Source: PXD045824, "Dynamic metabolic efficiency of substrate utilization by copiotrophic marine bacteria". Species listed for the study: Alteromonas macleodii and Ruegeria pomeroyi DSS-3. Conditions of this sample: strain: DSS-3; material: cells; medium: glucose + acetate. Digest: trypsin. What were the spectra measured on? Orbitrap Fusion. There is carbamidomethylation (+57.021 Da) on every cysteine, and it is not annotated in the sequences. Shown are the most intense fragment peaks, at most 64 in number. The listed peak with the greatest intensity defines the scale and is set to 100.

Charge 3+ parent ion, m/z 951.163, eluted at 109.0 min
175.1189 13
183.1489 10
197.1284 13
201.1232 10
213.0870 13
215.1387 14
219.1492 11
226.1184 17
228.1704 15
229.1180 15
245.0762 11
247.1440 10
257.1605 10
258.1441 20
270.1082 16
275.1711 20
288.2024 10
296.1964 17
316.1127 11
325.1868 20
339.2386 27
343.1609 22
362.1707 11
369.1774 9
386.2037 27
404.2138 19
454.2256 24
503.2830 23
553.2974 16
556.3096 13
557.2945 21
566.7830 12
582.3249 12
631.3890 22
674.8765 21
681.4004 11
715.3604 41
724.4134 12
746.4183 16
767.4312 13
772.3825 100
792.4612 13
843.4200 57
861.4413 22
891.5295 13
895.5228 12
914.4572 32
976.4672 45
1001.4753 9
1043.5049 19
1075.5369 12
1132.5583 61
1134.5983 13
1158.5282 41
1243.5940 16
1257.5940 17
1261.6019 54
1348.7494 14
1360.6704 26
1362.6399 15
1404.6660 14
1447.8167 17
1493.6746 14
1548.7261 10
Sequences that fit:
1. LTVGADPLKPQVEVFVDEAAGPDVEQK, probability 0.99
Mods: none | Molecular formula: C127H203N31O43 | Bond coverage: 16 of 26 | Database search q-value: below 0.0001 | Organism: Ruegeria pomeroyi
Peaks accounted for:
275.1711: y2
404.2138: y3
503.2830: y4
715.3604: y6
772.3825: y7
843.4200: y8
914.4572: y9
1043.5049: y10
1158.5282: y11
1257.5940: y12
1404.6660: y13
215.1387: b2
557.2945: b6
767.4312: b8
895.5228: b9
1348.7494: b13
674.8765: b13(2+)
1447.8167: b14
724.4134: b14(2+)
257.1605: y2-H2O
258.1441: y2-NH3
386.2037: y3-H2O
197.1284: b2-H2O
296.1964: b3-H2O
201.1232: int(TV)
213.0870: int(DP)
219.1492: int(VF-CO)
226.1184: int(PQ)
229.1180: int(VE)
245.0762: int(DE)
247.1440: int(VF)
270.1082: int(GPD)
316.1127: int(DEA)
325.1868: int(PQV)
339.2386: int(PLK)
343.1609: int(VGAD)
362.1707: int(FVD)
369.1774: int(GPDV)
553.2974: int(PQVEV)
Probably mixed in: VKVNDGPFEGFDGMVEGVDDDSQKLR, 3+, precursor 951.78. Ions: y1 175.1189, b2 228.1704, y2 288.2024, b5 556.3096, y5 631.3890, y6 746.4183, y7 861.4413, y8 976.4672, y9 1075.5369, y10 1132.5583, y11 1261.6019, y12 1360.6704, b13 1362.6399, b14 1493.6746, y14 1548.7261